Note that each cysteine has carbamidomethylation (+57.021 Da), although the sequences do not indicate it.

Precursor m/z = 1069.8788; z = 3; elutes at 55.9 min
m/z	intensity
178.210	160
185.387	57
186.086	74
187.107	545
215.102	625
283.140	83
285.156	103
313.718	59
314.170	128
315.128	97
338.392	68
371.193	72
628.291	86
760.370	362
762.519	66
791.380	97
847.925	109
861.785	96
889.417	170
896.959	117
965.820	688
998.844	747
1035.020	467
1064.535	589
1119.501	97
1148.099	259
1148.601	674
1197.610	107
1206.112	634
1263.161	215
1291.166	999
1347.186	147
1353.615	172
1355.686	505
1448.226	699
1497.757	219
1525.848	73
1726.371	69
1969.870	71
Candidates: {"DVVGQEGLDKVFQVLRAPHTEEPTNWSR": "90%"}
Calculated mass: 3206.6109 Da
Matched intensity: 35%
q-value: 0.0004
Protein's organism: Mycolicibacterium smegmatis
Measured neutral mass: 3206.615 Da
Residues the ladder does not order: D1-V2, Q5-E6, G7-D9, K10-Q13, V14-A17, P18-H19, T20-E21, P23-R28
Labelled peaks: [(187.107, "a(2)"), (215.102, "b(2)"), (285.156, "internal VGQ"), (314.170, "b(3)"), (315.128, "internal GQE"), (371.193, "b(4)"), (628.291, "b(6)"), (760.370, "y(6)"), (889.417, "y(7)"), (896.959, "y(15)++"), (1119.501, "y(9)"), (1148.099, "y(19)++"), (1148.601, "y(19)++ isotope"), (1353.615, "y(11)"), (1497.757, "b(14)-NH3")]

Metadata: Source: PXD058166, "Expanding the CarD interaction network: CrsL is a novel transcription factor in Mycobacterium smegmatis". Species sampled: Mycolicibacterium smegmatis. Recorded for this sample: material: cells; genotype: CarD-FLAG; treatment: anhydrotetracycline induction; dose: 1 ng/mL anhydrotetracycline; time: exponential phase (6 h); medium: Middlebrook 7H9 with 0.2% glycerol and 0.05% Tween 80; extract: anti-FLAG immunoprecipitation eluate. For digestion, trypsin was used. Instrument and fragmentation method: Orbitrap Fusion Lumos, HCD.